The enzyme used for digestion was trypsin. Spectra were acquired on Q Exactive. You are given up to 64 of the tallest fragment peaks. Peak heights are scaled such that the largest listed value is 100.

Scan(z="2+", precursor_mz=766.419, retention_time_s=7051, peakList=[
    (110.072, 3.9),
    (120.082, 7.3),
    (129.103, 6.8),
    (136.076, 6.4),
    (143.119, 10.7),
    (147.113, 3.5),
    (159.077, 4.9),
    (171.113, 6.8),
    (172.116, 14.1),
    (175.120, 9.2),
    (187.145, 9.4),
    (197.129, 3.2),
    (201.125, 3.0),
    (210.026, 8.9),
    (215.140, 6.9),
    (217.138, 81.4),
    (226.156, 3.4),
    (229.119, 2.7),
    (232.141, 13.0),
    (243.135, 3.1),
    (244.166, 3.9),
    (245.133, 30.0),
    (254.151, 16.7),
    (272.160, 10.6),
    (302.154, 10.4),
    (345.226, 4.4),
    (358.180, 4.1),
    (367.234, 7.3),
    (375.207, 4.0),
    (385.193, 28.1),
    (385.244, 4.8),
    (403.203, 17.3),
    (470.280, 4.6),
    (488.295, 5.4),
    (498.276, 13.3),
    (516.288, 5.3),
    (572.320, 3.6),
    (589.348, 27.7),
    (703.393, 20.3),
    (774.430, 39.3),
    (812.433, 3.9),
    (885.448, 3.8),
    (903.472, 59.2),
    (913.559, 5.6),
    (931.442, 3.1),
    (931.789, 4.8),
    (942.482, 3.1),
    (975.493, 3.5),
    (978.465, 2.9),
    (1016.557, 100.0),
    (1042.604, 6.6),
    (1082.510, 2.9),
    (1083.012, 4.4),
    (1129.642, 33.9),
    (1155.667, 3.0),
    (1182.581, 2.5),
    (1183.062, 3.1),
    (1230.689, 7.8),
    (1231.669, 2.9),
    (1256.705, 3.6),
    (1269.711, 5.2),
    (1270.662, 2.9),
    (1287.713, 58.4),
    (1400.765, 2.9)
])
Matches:
1. MIGTILEANPFLGR: almost certain, 99%
Theoretical neutral mass: 1530.8228 Da; Explained intensity: 83%; Backbone bonds with an ion: 11 of 13; Residues whose order the peaks leave open: M1-I2, P10-F11
Peaks accounted for: 120.08 [immonium F]; 143.12 [IG-28 internal]; 159.08 [GT internal]; 171.11 [IG internal]; 175.12 [y1]; 187.15 [TI-28 internal]; 197.13 [TI-18 internal]; 215.14 [TI internal]; 217.14 [a2]; 232.14 [y2]; 243.14 [LE internal]; 245.13 [b2]; 254.15 [IGT-18 internal]; 272.16 [IGT internal]; 302.15 [b3]; 345.23 [y3]; 375.21 [a4]; 385.19 [b4-18]; 385.24 [IGTI internal]; 403.20 [b4]; 488.30 [a5]; 498.28 [b5-18]; 516.29 [b5]; 572.32 [y5-17]; 589.35 [y5]; 703.39 [y6]; 774.43 [y7]; 903.47 [y8]; 1016.56 [y9]; 1129.64 [y10]; 1230.69 [y11]; 1269.71 [y12-18]; 1287.71 [y12]